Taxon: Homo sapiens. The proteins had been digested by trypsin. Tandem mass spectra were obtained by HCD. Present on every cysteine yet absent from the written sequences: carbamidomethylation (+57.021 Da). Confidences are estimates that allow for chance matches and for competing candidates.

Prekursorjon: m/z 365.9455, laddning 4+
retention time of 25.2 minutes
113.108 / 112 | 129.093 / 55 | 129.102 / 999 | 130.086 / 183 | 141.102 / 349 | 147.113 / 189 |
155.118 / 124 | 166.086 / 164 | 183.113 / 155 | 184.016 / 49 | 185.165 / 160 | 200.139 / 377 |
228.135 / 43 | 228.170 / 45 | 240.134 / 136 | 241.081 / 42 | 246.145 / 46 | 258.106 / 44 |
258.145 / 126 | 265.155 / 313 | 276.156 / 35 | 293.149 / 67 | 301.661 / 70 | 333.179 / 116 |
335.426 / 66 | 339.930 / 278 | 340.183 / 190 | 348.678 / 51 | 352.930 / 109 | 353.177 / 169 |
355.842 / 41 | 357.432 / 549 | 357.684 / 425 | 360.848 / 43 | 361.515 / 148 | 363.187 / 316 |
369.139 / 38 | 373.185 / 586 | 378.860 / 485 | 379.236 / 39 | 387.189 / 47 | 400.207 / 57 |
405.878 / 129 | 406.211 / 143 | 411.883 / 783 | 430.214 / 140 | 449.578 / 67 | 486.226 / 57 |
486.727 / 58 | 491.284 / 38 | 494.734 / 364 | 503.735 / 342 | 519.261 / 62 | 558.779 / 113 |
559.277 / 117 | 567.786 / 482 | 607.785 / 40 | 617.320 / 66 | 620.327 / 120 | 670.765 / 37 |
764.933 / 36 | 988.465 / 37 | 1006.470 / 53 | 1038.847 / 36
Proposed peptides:
1. NLVKEEQEKSEK - confident
PTMs: none
Molecular formula: C61H105N17O24
Intensity explained: 53%
Backbone bonds with an ion: 10 of 11
Source protein: ADP-ribosylation factor-binding protein GGA2 (GGA2, Q9UJY4)
Measured neutral mass: 1459.753 Da
Order not shown by the fragments: E6-Q7
Peaks accounted for:
y1-H2O	129.102
y1-NH3	130.086
y1	147.113
a2	200.139
b2	228.135
internal VK	228.170
y4++	246.145
internal EQ	258.106
y2-H2O	258.145
y2	276.156
y7+++	293.149
y5-H2O++	301.661
b6-NH3++	348.678
y3	363.187
y9+++	378.860
internal KEE	387.189
y10+++	411.883
y7-H2O++	430.214
y11+++	449.578
y4	491.284
y8-H2O++	494.734
y8++	503.735
y9-H2O++	558.779
y9-NH3++	559.277
y9++	567.786
y10++	617.320
y5	620.327
y8-H2O	988.465
y8	1006.470